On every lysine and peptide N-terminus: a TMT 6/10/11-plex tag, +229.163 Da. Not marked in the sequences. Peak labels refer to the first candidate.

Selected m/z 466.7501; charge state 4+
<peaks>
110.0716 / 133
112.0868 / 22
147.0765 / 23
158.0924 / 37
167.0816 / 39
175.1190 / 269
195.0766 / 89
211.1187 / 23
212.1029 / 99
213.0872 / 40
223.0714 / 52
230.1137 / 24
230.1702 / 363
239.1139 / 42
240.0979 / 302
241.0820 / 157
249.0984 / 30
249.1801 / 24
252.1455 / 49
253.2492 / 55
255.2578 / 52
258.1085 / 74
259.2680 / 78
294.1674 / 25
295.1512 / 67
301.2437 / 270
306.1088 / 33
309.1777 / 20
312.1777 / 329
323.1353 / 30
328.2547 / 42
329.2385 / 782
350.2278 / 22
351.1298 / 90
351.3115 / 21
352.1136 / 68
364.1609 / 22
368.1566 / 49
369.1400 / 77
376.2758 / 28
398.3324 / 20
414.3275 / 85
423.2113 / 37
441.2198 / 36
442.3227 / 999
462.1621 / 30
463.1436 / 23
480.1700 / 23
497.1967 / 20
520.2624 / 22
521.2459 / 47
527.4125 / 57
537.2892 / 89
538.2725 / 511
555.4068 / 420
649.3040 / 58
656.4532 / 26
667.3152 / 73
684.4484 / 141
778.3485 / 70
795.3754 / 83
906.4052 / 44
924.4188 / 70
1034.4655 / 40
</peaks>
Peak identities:
* 175.1190 = y1
* 312.1777 = y2
* 441.2198 = y3
* 538.2725 = y4
* 667.3152 = y5
* 795.3754 = y6
* 924.4188 = y7
* 329.2385 = b1
* 442.3227 = b2
* 555.4068 = b3
* 684.4484 = b4
* 158.0924 = y1-NH3
* 294.1674 = y2-H2O
* 295.1512 = y2-NH3
* 423.2113 = y3-H2O
* 520.2624 = y4-H2O
* 521.2459 = y4-NH3
* 649.3040 = y5-H2O
* 778.3485 = y6-NH3
* 906.4052 = y7-H2O
* 1034.4655 = y8-H2O
* 301.2437 = a1
* 414.3275 = a2
* 527.4125 = a3
* 656.4532 = a4
* 230.1137 = internal EQ-CO
* 240.0979 = internal EQ-H2O
* 258.1085 = internal EQ
* 364.1609 = internal PQ[+0.9840]H
* 110.0716 = immonium H
* 112.0868 = immonium R-NH3
* 230.1702 = intact tag
Rank 1: VLLEQQEQEPQ[+0.9840]HR
Confidence: 90%
Monoisotopic mass: 1862.9689 Da | Explained intensity: 78% | Backbone bonds with an ion: 11 of 12 | Measured neutral mass: 1862.971 Da | Residues the ladder does not order: none

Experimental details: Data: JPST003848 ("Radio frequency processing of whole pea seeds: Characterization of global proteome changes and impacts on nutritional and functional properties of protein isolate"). The material is from Lathyrus oleraceus subsp. oleraceus. Conditions of this sample: material: seed protein isolate. The proteins were cleaved with trypsin. Instrument | Q Exactive.